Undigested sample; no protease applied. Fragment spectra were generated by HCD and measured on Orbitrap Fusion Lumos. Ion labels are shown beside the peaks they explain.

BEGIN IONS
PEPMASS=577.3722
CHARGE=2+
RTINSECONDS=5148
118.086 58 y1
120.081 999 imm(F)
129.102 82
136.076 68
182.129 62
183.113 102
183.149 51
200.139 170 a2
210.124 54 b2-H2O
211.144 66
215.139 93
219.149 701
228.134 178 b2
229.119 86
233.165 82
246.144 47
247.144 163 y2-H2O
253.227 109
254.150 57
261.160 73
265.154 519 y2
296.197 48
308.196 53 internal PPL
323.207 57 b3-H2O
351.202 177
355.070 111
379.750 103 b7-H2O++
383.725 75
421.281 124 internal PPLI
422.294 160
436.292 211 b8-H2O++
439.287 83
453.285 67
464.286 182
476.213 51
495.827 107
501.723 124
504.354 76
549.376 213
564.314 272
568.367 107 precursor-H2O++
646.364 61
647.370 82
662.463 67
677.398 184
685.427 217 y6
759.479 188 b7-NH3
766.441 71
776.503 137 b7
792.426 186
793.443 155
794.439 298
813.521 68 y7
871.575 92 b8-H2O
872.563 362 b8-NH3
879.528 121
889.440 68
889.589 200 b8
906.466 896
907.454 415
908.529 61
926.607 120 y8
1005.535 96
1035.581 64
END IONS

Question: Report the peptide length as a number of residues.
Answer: Its length is 10 residues.

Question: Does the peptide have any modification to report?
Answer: None to report.

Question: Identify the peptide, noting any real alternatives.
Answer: QVIKPPLIFV, 99%

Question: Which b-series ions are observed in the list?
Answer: b2, b7 and b8.

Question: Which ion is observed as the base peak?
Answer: The ion observed at m/z 120.081 is imm(F). It represents the immonium ion of phenylalanine.

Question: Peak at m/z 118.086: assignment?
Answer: The annotation at m/z 118.086 is y1, which stands for the last residue (V), charge 1+.

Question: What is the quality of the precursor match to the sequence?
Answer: Against the calculated m/z of 577.3708, the error is +2.4 ppm.